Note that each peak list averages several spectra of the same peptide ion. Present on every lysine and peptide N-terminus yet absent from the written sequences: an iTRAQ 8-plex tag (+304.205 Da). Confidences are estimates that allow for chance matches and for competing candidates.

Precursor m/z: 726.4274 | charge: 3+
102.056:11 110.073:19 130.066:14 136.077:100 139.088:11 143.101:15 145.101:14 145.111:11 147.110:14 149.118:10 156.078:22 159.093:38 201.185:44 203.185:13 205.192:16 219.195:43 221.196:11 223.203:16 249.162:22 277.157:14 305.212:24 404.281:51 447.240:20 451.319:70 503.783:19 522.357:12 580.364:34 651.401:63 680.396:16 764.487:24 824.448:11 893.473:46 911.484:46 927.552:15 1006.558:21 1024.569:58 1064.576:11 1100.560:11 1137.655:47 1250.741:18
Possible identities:
- VFESGSILLYLAEK, 0.99
Formula: C88[13C]14H165N21[15N]2O28; Calculated mass: 2176.2605 Da; Bonds covered: 11 of 13; From protein: Disulfide-bond oxidoreductase YghU (yghU, Q46845)
Interpreted peaks: 102.056 -> imm. E | 136.077 -> imm. Y | 249.162 -> int. LY-CO | 277.157 -> int. LY | 305.212 -> cleaved tag | 404.281 -> b1 | 451.319 -> y1 | 580.364 -> y2 | 651.401 -> y3 | 680.396 -> b3 | 764.487 -> y4 | 824.448 -> b5 | 893.473 -> b6-H2O | 911.484 -> b6 | 927.552 -> y5 | 1006.558 -> b7-H2O | 1024.569 -> b7 | 1137.655 -> b8 | 1250.741 -> b9

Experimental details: The sample material stems from Escherichia coli. Which fragmentation method? HCD.